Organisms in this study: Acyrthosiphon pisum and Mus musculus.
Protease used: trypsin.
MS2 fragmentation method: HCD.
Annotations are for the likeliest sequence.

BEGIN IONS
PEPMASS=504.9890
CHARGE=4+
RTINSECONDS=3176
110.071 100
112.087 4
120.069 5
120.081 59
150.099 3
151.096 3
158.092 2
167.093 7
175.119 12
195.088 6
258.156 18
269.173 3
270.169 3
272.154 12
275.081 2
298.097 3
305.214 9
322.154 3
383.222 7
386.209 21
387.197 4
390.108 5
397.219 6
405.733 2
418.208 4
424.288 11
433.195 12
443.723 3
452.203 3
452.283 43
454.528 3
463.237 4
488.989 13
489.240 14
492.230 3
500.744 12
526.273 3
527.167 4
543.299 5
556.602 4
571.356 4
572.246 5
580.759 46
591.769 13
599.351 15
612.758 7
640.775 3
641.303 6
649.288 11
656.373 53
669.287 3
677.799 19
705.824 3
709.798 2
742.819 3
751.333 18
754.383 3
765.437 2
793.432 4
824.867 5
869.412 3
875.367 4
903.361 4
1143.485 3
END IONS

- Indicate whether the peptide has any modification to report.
  Yes, the peptide is modified: a TMTpro tag on the N-terminus, carbamidomethylation on C5 and oxidation on M12.

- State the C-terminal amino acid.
  It is arginine (R).

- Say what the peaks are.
  m/z 175.119: y1+ +R
m/z 322.154: y2+ +M(ox)
m/z 418.208: y6++
m/z 612.758: y9++ +C(cam)ND
m/z 454.528: y10+++ +H
m/z 709.798: y11++ +G
m/z 452.283: b1+ +(tmtpro)-F
m/z 599.351: b2+ +F
m/z 656.373: b3+ +G
m/z 793.432: b4+ +H
m/z 397.219: b4++
m/z 591.769: b7++ +C(cam)ND
m/z 705.824: b9++ +LD
m/z 158.092: y1-NH3+
m/z 258.156: y2-CH4SO+
m/z 387.197: y3-CH4SO+
m/z 543.299: y4-CH4SO+
m/z 386.209: y6-CH4SO++
m/z 580.759: y9-CH4SO++
m/z 677.799: y11-CH4SO++
m/z 424.288: a1+
m/z 571.356: a2+
m/z 765.437: a4+
m/z 488.989: precursor-CH4SO++++
m/z 167.093: int(GH-CO)
m/z 195.088: int(GH)
m/z 275.081: int(C(cam)N)
m/z 298.097: int(HC(cam))
m/z 390.108: int(C(cam)ND)
m/z 527.167: int(HC(cam)ND)
m/z 110.071: immonium H
m/z 112.087: immonium R-NH3
m/z 120.081: immonium F
m/z 305.214: whole tag
m/z 489.240: precursor-CH4SO++++ M+1

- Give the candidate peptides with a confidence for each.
  * (tmtpro)-FFGHC(cam)NDLDREM(ox)R: 0.99

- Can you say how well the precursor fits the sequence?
  The m/z calculates to 504.9889, so the error is +0.1 ppm.